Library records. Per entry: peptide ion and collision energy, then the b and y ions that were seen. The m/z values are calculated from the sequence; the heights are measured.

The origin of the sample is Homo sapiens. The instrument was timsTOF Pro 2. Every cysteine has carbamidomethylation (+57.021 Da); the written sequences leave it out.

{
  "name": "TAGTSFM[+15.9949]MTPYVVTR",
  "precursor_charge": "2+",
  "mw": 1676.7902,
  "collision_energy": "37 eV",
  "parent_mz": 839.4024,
  "msms": [[375.24,61,"y(3)+"],[734.42,59,"y(6)+"],[835.47,58,"y(7)+"],[843.34,100,"b(8)+"],[944.39,74,"b(9)+"],[966.51,58,"y(8)+"],[1041.44,28,"b(10)+"],[1113.54,16,"y(9)+"],[1303.57,37,"b(12)+"]]
}

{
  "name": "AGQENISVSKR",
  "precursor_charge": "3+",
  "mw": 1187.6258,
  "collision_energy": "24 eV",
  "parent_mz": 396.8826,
  "msms": [[257.12,36,"b(3)+"],[345.22,40,"y(6)++"],[390.25,61,"y(3)+"],[402.24,61,"y(7)++"],[466.76,48,"y(8)++"],[489.31,46,"y(4)+"],[500.21,30,"b(5)+"],[530.79,66,"y(9)++"],[559.30,21,"y(10)++"],[576.35,100,"y(5)+"],[689.43,36,"y(6)+"],[803.47,57,"y(7)+"],[932.52,20,"y(8)+"]]
}

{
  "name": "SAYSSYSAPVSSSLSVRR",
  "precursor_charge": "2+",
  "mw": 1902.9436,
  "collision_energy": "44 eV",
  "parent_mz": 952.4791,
  "msms": [[496.20,100,"b(5)+"],[517.32,68,"y(4)+"],[630.40,51,"y(5)+"],[817.34,37,"b(8)+"],[914.39,51,"b(9)+"],[1087.62,47,"y(10)+"],[1158.66,47,"y(11)+"]]
}

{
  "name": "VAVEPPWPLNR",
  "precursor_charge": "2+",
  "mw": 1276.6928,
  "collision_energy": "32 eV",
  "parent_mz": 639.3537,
  "msms": [[270.18,24,"b(3)+"],[289.16,14,"y(2)+"],[399.22,40,"b(4)+"],[402.25,27,"y(3)+"],[496.28,20,"b(5)+"],[499.30,43,"y(4)+"],[593.33,14,"b(6)+"],[685.38,54,"y(5)+"],[779.41,19,"b(7)+"],[782.43,36,"y(6)+"],[879.48,100,"y(7)+"],[1008.53,17,"y(8)+"],[1107.59,19,"y(9)+"],[1178.63,14,"y(10)+"]]
}

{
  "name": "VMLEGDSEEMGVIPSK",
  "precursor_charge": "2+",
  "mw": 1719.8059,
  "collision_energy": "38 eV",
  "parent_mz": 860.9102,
  "msms": [[231.12,46,"b(2)+"],[331.20,63,"y(3)+"],[444.28,51,"y(4)+"],[473.24,100,"b(4)+"],[530.26,47,"b(5)+"],[600.37,52,"y(6)+"],[645.29,69,"b(6)+"],[731.41,56,"y(7)+"],[732.32,75,"b(7)+"],[860.45,89,"y(8)+"],[861.37,30,"b(8)+"],[989.50,47,"y(9)+"],[1076.53,30,"y(10)+"],[1121.45,41,"b(10)+"],[1178.47,12,"b(11)+"],[1191.56,52,"y(11)+"],[1248.58,40,"y(12)+"],[1277.54,36,"b(12)+"],[1390.62,14,"b(13)+"]]
}

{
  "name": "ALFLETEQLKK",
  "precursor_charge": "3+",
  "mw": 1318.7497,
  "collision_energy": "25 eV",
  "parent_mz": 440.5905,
  "msms": [[275.21,56,"y(2)+"],[438.25,95,"y(7)++"],[494.79,83,"y(8)++"],[516.35,70,"y(4)+"],[568.32,68,"y(9)++"],[624.86,94,"y(10)++"],[645.39,63,"y(5)+"],[746.44,100,"y(6)+"],[875.48,68,"y(7)+"],[988.57,28,"y(8)+"]]
}

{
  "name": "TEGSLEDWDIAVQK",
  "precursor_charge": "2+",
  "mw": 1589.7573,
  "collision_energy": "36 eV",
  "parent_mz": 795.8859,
  "msms": [[231.10,50,"b(2)+"],[275.17,96,"y(2)+"],[288.12,48,"b(3)+"],[374.24,42,"y(3)+"],[375.15,52,"b(4)+"],[445.28,99,"y(4)+"],[488.24,81,"b(5)+"],[558.36,33,"y(5)+"],[617.28,58,"b(6)+"],[673.39,45,"y(6)+"],[732.30,55,"b(7)+"],[859.47,74,"y(7)+"],[918.38,26,"b(8)+"],[974.49,72,"y(8)+"],[1033.41,29,"b(9)+"],[1103.54,100,"y(9)+"],[1146.49,30,"b(10)+"],[1216.62,69,"y(10)+"],[1217.53,23,"b(11)+"],[1303.65,23,"y(11)+"],[1316.60,21,"b(12)+"],[1360.67,26,"y(12)+"],[1444.66,38,"b(13)+"]]
}

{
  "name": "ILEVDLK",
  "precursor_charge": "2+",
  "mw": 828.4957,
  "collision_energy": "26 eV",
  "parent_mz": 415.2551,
  "msms": [[227.18,3,"b(2)+"],[260.20,20,"y(2)+"],[356.22,4,"b(3)+"],[375.22,9,"y(3)+"],[455.29,4,"b(4)+"],[474.29,14,"y(4)+"],[570.31,8,"b(5)+"],[603.33,70,"y(5)+"],[716.42,100,"y(6)+"]]
}

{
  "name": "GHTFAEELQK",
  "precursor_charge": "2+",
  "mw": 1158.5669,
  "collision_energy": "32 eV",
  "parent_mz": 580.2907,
  "msms": [[195.09,62,"b(2)+"],[275.17,37,"y(2)+"],[296.14,59,"b(3)+"],[388.26,48,"y(3)+"],[443.20,57,"b(4)+"],[514.24,37,"b(5)+"],[517.30,51,"y(4)+"],[643.28,59,"b(6)+"],[646.34,37,"y(5)+"],[717.38,66,"y(6)+"],[772.33,85,"b(7)+"],[864.45,100,"y(7)+"],[885.41,22,"b(8)+"],[965.49,89,"y(8)+"],[1013.47,20,"b(9)+"]]
}

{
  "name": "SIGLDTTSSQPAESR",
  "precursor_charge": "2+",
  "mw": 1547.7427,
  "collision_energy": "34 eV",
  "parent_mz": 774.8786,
  "msms": [[201.12,8,"b(2)+"],[258.14,6,"b(3)+"],[262.15,6,"y(2)+"],[371.23,7,"b(4)+"],[391.19,8,"y(3)+"],[486.26,7,"b(5)+"],[559.28,29,"y(5)+"],[587.30,13,"b(6)+"],[687.34,3,"y(6)+"],[688.35,10,"b(7)+"],[774.37,28,"y(7)+"],[775.38,100,"b(8)+"],[861.41,18,"y(8)+"],[862.42,6,"b(9)+"],[962.45,8,"y(9)+"],[990.47,10,"b(10)+"],[1063.50,11,"y(10)+"],[1087.53,4,"b(11)+"],[1178.53,3,"y(11)+"],[1287.61,2,"b(13)+"],[1291.61,3,"y(12)+"],[1348.63,5,"y(13)+"]]
}

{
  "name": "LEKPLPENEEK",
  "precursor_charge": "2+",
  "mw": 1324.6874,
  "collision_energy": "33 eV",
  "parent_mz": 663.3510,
  "msms": [[468.28,33,"b(4)+"],[519.24,33,"y(4)+"],[581.37,53,"b(5)+"],[648.28,25,"y(5)+"],[745.34,49,"y(6)+"],[807.46,59,"b(7)+"],[858.42,20,"y(7)+"],[955.47,100,"y(8)+"],[1083.57,12,"y(9)+"],[1179.59,71,"b(10)+"]]
}

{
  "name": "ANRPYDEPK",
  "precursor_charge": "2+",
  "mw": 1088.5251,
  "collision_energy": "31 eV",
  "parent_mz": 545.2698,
  "msms": [[244.17,31,"y(2)+"],[342.19,33,"b(3)+"],[373.21,42,"y(3)+"],[439.24,47,"b(4)+"],[488.24,37,"y(4)+"],[602.30,33,"b(5)+"],[717.33,100,"b(6)+"],[748.35,38,"y(6)+"],[846.37,100,"b(7)+"],[1018.50,32,"y(8)+"]]
}

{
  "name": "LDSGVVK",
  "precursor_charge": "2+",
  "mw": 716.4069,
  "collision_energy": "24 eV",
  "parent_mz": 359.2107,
  "msms": [[229.12,8,"b(2)+"],[246.18,9,"y(2)+"],[345.25,6,"y(3)+"],[373.17,6,"b(4)+"],[402.27,7,"y(4)+"],[472.24,3,"b(5)+"],[489.30,36,"y(5)+"],[604.33,100,"y(6)+"]]
}

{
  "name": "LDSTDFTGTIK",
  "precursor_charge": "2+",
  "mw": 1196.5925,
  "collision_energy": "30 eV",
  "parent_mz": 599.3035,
  "msms": [[229.12,29,"b(2)+"],[260.20,25,"y(2)+"],[316.15,42,"b(3)+"],[361.24,47,"y(3)+"],[417.20,28,"b(4)+"],[418.27,25,"y(4)+"],[519.31,29,"y(5)+"],[532.22,23,"b(5)+"],[666.38,42,"y(6)+"],[679.29,31,"b(6)+"],[780.34,26,"b(7)+"],[781.41,100,"y(7)+"],[882.46,45,"y(8)+"],[969.49,68,"y(9)+"],[1051.49,49,"b(10)+"],[1084.52,58,"y(10)+"]]
}